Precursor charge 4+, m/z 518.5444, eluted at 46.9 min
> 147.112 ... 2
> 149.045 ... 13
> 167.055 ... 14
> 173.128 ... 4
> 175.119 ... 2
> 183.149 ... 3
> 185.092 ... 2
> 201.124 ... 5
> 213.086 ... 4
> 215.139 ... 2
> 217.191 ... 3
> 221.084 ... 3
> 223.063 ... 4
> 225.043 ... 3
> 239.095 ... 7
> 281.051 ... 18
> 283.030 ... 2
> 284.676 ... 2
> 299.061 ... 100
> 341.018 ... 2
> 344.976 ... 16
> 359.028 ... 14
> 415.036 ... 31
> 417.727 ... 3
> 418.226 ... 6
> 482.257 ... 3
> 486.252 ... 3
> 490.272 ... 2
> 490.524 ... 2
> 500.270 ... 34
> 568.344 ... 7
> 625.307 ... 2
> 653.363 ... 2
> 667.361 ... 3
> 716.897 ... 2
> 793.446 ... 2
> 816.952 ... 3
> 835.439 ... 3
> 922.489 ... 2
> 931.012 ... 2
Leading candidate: LPDLSLVENKEHKPGPIGK, probable
Molecular formula: C93H155N25O28
Calculated mass: 2070.1473 Da
Mass error: +0.6 ppm
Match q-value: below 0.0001
From protein: Protein PRRC2C (Prrc2c, Q3TLH4)
Residues: 2053-2071
Annotation: 568.344 (y6), 816.952 (y15++), 183.149 (a2), 667.361 (y12++), 716.897 (y13++), 922.489 (y17-NH3++), 284.676 (y6++), 490.272 (y18++++), 931.012 (y17++), 147.112 (y1), 490.524 (y18++++ iso1), 653.363 (y18+++)

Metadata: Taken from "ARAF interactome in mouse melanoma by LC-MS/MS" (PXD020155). Origin (species): Mus musculus. Conditions of this sample: strain: NRAS-mutated mouse melanoma cells; material: cultured melanoma cells; medium: HAM F-12 with 10% fetal bovine serum; extract: anti-ARAF immunoprecipitation, on-bead tryptic digest. Enzyme used for proteolysis: trypsin. Fragmentation: HCD; instrument: Q Exactive HF-X.